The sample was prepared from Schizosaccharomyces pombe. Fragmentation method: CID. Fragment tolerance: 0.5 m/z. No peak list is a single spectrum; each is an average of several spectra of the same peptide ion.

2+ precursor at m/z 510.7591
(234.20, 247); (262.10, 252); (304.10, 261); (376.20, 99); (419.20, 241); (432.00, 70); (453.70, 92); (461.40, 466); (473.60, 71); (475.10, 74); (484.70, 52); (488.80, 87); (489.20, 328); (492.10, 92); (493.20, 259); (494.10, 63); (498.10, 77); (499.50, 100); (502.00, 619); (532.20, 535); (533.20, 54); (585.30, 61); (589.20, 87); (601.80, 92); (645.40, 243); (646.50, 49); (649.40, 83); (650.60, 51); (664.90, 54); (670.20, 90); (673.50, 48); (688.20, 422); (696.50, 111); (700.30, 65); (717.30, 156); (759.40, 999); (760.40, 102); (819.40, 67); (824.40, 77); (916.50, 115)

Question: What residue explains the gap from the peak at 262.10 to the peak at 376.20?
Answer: The spacing comes out at 114.10. That corresponds to asparagine (N), residue mass 114.04.

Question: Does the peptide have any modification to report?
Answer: No modifications to list.

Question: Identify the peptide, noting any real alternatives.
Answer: NFNILDER
Match confidence: 0.99

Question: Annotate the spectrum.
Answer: 234.20 -> a2, 262.10 -> b2, 304.10 -> y2, 376.20 -> b3, 419.20 -> y3, 453.70 -> y7++, 489.20 -> b4, 502.00 -> p-H2O++, 532.20 -> y4, 533.20 -> y4 iso1, 585.30 -> b5-NH3, 645.40 -> y5, 646.50 -> y5 iso1, 700.30 -> b6-NH3, 717.30 -> b6, 759.40 -> y6, 760.40 -> y6 iso1

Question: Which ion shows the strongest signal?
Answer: The identity of the m/z 759.40 peak is y6: the last 6 residues (NILDER), charge 1+.

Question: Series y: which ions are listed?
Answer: y2, y3, y4, y5, y6 and y7.

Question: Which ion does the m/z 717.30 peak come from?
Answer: m/z 717.30 is due to b6, that is, the first 6 residues (NFNILD), charge 1+.

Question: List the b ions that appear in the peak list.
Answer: b2, b3, b4 and b6.